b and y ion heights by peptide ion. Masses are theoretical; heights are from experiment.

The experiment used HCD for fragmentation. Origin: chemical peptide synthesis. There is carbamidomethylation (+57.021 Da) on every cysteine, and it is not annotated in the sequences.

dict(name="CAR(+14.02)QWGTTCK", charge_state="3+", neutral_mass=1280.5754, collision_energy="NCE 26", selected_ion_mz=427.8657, mz=[975.447, 773.351, 752.340, 716.330, 568.242, 566.260, 561.280, 530.250, 525.761, 509.239, 437.703, 408.191, 402.192, 387.179, 376.673, 358.668, 307.143, 265.629, 255.123, 232.075, 201.600, 147.113], y=[20, 70, 130, 60, 50, 999, 450, 480, 410, 390, 10, 310, 150, 160, 20, 120, 290, 160, 40, 50, 40, 100], ion=["b(8)", "b(6)", "y(6)", "b(5)", "b(9)++", "y(5)", "y(9)++", "b(4)", "y(8)++", "y(4)", "b(7)++", "y(3)", "b(3)", "b(6)++", "y(6)++", "b(5)++", "y(2)", "b(4)++", "y(4)++", "b(2)", "b(3)++", "y(1)"])

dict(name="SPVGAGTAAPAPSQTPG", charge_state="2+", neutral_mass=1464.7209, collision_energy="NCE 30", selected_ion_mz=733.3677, mz=[1293.643, 1192.596, 1064.537, 880.452, 825.410, 809.415, 754.373, 712.362, 641.325, 586.283, 570.288, 469.241, 412.219, 341.182, 284.160, 274.140, 185.092, 173.092], y=[100, 40, 30, 350, 40, 20, 70, 240, 100, 100, 40, 40, 70, 40, 50, 150, 70, 999], ion=["b(15)", "b(14)", "b(13)", "b(11)", "y(9)", "b(10)", "y(8)", "b(9)", "b(8)", "y(6)", "b(7)", "b(6)", "b(5)", "b(4)", "b(3)", "y(3)", "b(2)", "y(2)"])

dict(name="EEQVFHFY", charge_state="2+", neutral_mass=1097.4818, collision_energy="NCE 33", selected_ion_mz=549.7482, mz=[969.446, 840.404, 770.347, 712.345, 633.288, 613.277, 486.219, 466.208, 387.151, 329.150, 259.092, 182.081], y=[27, 173, 40, 426, 13, 866, 13, 999, 133, 333, 160, 440], ion=["y(7)", "y(6)", "b(6)", "y(5)", "b(5)", "y(4)", "b(4)", "y(3)", "b(3)", "y(2)", "b(2)", "y(1)"])

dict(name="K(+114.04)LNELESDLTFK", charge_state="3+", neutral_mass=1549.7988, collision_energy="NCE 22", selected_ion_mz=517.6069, mz=[1043.500, 952.499, 841.441, 839.415, 712.399, 710.372, 629.320, 623.340, 599.315, 598.296, 522.254, 508.313, 476.753, 470.272, 464.740, 421.224, 420.211, 395.229, 356.703, 356.229, 355.690, 300.161, 294.181, 147.113], y=[20, 40, 130, 819, 360, 889, 10, 140, 999, 10, 20, 100, 40, 60, 40, 120, 50, 110, 100, 50, 110, 90, 50, 30], ion=["b(8)", "y(8)", "b(6)", "y(7)", "b(5)", "y(6)", "b(10)++", "y(5)", "b(4)", "y(10)++", "b(8)++", "y(4)", "y(8)++", "b(3)", "b(7)++", "b(6)++", "y(7)++", "y(3)", "b(5)++", "b(2)", "y(6)++", "b(4)++", "y(2)", "y(1)"])

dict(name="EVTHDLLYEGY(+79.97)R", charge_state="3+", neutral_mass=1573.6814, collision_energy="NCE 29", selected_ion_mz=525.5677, mz=[971.483, 880.360, 808.420, 767.276, 695.336, 604.213, 582.252, 475.170, 418.149, 384.142, 175.119], y=[50, 40, 559, 789, 470, 669, 180, 999, 50, 200, 140], ion=["b(8)", "y(6)", "b(7)", "y(5)", "b(6)", "y(4)", "b(5)", "y(3)", "y(2)", "y(5)++", "y(1)"])

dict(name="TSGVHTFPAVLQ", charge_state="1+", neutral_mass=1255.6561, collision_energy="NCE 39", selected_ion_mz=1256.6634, mz=[898.442, 827.405, 730.352, 583.283, 527.319, 482.236, 345.177, 260.160, 246.108, 189.087, 147.076], y=[85, 85, 191, 872, 96, 999, 181, 202, 330, 74, 191], ion=["b(9)", "b(8)", "b(7)", "b(6)", "y(5)", "b(5)", "b(4)", "y(2)", "b(3)", "b(2)", "y(1)"])

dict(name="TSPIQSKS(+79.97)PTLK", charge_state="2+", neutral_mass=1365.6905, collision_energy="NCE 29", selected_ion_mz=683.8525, mz=[1178.618, 1081.565, 968.481, 909.408, 840.423, 753.391, 633.329, 625.296, 614.314, 589.813, 484.744, 458.297, 399.224, 286.140, 260.197, 189.087, 147.113], y=[60, 50, 50, 20, 140, 20, 110, 70, 20, 999, 40, 220, 30, 30, 50, 50, 90], ion=["y(10)", "y(9)", "y(8)", "b(8)", "y(7)", "y(6)", "y(11)++", "y(5)", "b(6)", "y(10)++", "y(8)++", "y(4)", "b(4)", "b(3)", "y(2)", "b(2)", "y(1)"])

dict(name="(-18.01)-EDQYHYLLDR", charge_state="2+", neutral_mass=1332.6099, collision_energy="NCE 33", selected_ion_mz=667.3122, mz=[1159.505, 1044.479, 979.500, 931.394, 818.310, 816.436, 679.377, 655.247, 611.796, 554.283, 518.188, 516.314, 490.253, 408.722, 403.230, 355.125, 290.146, 227.066, 175.119], y=[70, 20, 140, 100, 170, 519, 999, 390, 10, 40, 20, 509, 70, 390, 240, 470, 120, 70, 500], ion=["b(9)", "b(8)", "y(7)", "b(7)", "b(6)", "y(6)", "y(5)", "b(5)", "y(9)++", "y(8)++", "b(4)", "y(4)", "y(7)++", "y(6)++", "y(3)", "b(3)", "y(2)", "b(2)", "y(1)"])

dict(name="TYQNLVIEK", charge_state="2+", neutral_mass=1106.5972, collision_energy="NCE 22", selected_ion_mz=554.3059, mz=[1006.557, 961.499, 843.493, 832.456, 719.372, 715.435, 620.304, 601.392, 507.220, 503.782, 488.308, 422.250, 393.177, 389.239, 276.155, 265.118, 147.113], y=[30, 30, 999, 30, 50, 300, 60, 60, 30, 140, 100, 170, 80, 140, 100, 440, 60], ion=["y(8)", "b(8)", "y(7)", "b(7)", "b(6)", "y(6)", "b(5)", "y(5)", "b(4)", "y(8)++", "y(4)", "y(7)++", "b(3)", "y(3)", "y(2)", "b(2)", "y(1)"])

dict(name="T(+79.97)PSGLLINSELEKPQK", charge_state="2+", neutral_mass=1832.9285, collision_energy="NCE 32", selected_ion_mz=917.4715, mz=[1555.869, 1468.837, 1298.731, 1185.647, 1072.563, 958.520, 871.488, 826.965, 778.438, 742.446, 734.922, 706.411, 649.869, 629.362, 593.327, 536.212, 500.319, 372.224, 279.074, 275.171, 147.113], y=[70, 180, 310, 539, 659, 220, 100, 330, 260, 150, 190, 30, 90, 110, 40, 50, 400, 999, 80, 60, 70], ion=["y(14)", "y(13)", "y(11)", "y(10)", "y(9)", "y(8)", "y(7)", "y(15)++", "y(14)++", "y(6)", "y(13)++", "y(12)++", "y(11)++", "y(5)", "y(10)++", "b(5)", "y(4)", "y(3)", "b(2)", "y(2)", "y(1)"])

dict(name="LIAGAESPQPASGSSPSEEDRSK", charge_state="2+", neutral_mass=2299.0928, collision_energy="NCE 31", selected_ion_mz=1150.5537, mz=[1874.836, 1745.794, 1658.762, 1561.709, 1433.650, 1336.598, 1265.560, 1178.528, 1122.579, 1121.507, 1094.012, 1037.470, 1034.475, 1001.951, 973.440, 947.443, 937.922, 873.400, 867.457, 829.884, 763.358, 717.329, 642.346, 634.315, 555.314, 505.273, 426.271, 390.246, 355.234, 298.213, 227.175], y=[78, 176, 588, 59, 999, 59, 215, 196, 59, 98, 39, 372, 137, 176, 59, 333, 59, 255, 157, 313, 39, 176, 176, 98, 98, 98, 78, 215, 59, 39, 137], ion=["y(18)", "y(17)", "y(16)", "y(15)", "y(14)", "y(13)", "y(12)", "y(11)", "b(12)", "y(10)", "y(22)++", "y(21)++", "y(9)", "y(20)++", "y(19)++", "y(8)", "y(18)++", "y(17)++", "b(9)", "y(16)++", "y(6)", "y(14)++", "b(7)", "y(5)", "b(6)", "y(4)", "b(5)", "y(3)", "b(4)", "b(3)", "b(2)"])